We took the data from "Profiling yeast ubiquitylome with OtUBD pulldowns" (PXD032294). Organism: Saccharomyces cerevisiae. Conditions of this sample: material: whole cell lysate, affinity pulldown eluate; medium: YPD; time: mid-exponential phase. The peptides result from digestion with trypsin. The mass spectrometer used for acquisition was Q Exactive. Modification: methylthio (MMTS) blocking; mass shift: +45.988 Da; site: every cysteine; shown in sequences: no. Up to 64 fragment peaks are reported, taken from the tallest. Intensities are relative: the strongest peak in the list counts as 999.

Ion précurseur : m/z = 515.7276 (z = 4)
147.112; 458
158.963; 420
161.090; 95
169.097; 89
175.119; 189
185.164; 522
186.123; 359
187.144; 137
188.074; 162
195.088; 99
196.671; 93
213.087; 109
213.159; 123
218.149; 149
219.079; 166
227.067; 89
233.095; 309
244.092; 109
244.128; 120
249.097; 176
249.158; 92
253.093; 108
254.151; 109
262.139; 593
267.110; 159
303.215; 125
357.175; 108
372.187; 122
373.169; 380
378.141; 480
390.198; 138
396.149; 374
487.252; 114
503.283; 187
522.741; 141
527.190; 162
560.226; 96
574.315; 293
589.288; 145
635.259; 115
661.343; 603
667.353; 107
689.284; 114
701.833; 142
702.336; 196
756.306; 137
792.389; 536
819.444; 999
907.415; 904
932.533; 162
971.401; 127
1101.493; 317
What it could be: {"MEEHMSTLGHDMSALQDK": 0.99}
Modified residues: none | Chemical formula: C83H134N24O31S3 | Calculated monoisotopic mass: 2058.8809 Da | Error: +0.2 ppm | Cleavages seen: 12 of 17 | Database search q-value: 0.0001 | Protein match: Nucleolar GTP-binding protein 1 (NOG1, Q02892) | Location: 531-548 | Taxon: Saccharomyces cerevisiae | Observed mass: 2058.881 Da | Residues the ladder does not order: M1-H4, S6-L8
Identified fragments:
ion	m/z
y1	147.11
y2	262.14
y3	390.20
y4	503.28
y5	574.32
y6	661.34
y7	792.39
y8	907.42
y9^2	522.74
y10	1101.49
y13^2	701.83
b4	527.19
y2-H2O	244.13
y3-H2O	372.19
y3-NH3	373.17
a2	233.10
internal-GH	195.09
internal-MS	219.08
internal-QD	244.09
internal-EH-H2O	249.10
internal-HD	253.09
internal-EH	267.11
internal-LQD	357.18
internal-EEH-H2O	378.14
internal-EEH	396.15
y13^2 13C	702.34